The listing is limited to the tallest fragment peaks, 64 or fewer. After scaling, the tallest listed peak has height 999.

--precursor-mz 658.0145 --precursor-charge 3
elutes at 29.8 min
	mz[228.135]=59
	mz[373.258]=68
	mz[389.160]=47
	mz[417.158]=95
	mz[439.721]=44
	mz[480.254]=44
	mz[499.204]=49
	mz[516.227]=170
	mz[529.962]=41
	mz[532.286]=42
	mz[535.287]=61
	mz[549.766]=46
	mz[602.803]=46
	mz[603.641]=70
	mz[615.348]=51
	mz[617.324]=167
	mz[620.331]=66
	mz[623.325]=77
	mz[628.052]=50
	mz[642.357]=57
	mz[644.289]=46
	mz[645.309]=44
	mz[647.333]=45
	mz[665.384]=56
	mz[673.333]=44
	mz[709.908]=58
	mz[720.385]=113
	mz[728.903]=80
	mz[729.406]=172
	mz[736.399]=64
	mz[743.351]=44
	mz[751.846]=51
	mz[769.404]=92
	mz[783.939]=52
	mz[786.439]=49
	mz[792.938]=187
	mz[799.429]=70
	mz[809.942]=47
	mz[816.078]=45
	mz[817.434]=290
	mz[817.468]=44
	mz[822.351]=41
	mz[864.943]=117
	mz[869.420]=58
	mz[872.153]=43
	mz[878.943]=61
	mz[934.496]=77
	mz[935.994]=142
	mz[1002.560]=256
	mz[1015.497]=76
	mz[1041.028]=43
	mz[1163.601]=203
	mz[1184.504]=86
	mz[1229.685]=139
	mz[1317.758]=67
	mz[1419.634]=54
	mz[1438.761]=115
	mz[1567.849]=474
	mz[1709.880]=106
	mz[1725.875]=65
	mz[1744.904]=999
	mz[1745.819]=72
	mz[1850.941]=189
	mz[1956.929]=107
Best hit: NIC(+57.02)QQVNIK(+57.02)SLEDVVR
Confidence in the match: strong, 90%
Modified residues: carbamidomethylation on C3 and carbamidomethylation on K9 | Elemental formula: C82H142N26O28S | Theoretical neutral mass: 1971.0208 Da | Intensity explained: 50% | Bond coverage: 9 of 15 | Species: Mus musculus | Neutral mass: 1971.022 Da | Order taken from the database: N1-I2, N7-I8, S10-L11, E12-D13, V14-R16
Fragment assignments:
373.258: y3 +VVR
617.324: y5 +ED
817.434: y7 +SL
1002.560: y8 +K(+57.02)
1229.685: y10 +NI
615.348: y10(2+)
728.903: y12(2+) +QV
792.938: y13(2+) +Q
1744.904: y14 +C(+57.02)
228.135: b2 +NI
516.227: b4 +C(+57.02)Q
644.289: b5 +Q
743.351: b6 +V
799.429: y7-18
1567.849: y13-17
783.939: y13-18(2+)
499.204: b4-17
417.158: C(+57.02)QQ internal

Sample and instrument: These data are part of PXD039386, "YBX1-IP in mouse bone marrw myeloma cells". The biological material was derived from Mus musculus. The sample: material: bone marrow myeloma cells; treatment: immunoprecipitation with anti-YBX1 antibody; extract: YBX1 immunoprecipitate, in-gel trypsin digest. Cleavage enzyme: trypsin. Acquired on Q Exactive HF with CID.